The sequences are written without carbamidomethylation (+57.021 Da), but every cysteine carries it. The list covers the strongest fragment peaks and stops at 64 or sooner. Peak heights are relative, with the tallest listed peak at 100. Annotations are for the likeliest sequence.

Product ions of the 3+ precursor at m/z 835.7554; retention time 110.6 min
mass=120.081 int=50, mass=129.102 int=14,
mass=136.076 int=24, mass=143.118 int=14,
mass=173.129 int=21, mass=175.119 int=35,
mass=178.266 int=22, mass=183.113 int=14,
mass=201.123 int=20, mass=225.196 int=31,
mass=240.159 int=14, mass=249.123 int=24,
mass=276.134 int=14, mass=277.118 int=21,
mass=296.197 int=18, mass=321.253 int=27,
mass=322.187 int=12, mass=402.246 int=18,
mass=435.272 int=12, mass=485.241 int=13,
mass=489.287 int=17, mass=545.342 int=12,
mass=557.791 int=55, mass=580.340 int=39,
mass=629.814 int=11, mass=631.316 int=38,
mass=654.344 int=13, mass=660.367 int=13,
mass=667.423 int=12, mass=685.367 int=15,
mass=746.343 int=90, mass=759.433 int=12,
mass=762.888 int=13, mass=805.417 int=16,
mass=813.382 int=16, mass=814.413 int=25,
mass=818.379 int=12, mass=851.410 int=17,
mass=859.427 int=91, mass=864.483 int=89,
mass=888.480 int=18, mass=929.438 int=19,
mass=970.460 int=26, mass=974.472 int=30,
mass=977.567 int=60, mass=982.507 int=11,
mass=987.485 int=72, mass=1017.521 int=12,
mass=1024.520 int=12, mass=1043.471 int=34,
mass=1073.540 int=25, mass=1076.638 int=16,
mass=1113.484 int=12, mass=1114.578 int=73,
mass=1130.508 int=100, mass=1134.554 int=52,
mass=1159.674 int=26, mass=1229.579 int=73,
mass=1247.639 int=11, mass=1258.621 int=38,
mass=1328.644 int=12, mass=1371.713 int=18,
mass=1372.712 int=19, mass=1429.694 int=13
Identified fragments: y1 +R 175.119, y3 +NI 402.246, y5 +ND 631.316, y6 +D 746.343, y7 +I 859.427, y8 +Q 987.485, y9 +F 1134.554, y10 +L 1247.639, b2 +FE 277.118, b7 818.379, b9 +GV 974.472, b10 +V 1073.540, b12 +GQ 1258.621, b12(2+) 629.814, b13 +L 1371.713, y8-NH3 970.460, y8-H2O(2+) 485.241, a2 249.123, imm(F) 120.081, b13 iso1 1372.712
Call: FEASFVHGVVGQLFQIDNDNIR (0.99)
Molecular formula: C113H169N31O34 | Monoisotopic mass: 2504.2448 Da | Mass error: -0.2 ppm | Matched intensity: 38% | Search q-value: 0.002 | Species: Saccharomyces cerevisiae | Neutral mass: 2504.244 Da | Termini: one end was not made by the enzyme | Stretches of unproven order: F1-E2, A3-H7, G8-V9, G11-Q12, N18-D19, N20-I21

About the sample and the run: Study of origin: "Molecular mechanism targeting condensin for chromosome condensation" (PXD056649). The sample originates from Saccharomyces cerevisiae. The sample: material: recombinant full-length Sgo1 with condensin holo-complex; treatment: BS3 crosslinking; extract: gel band, GluC then trypsin digest. The proteins had been digested by trypsin. These spectra were measured on Orbitrap Fusion Lumos.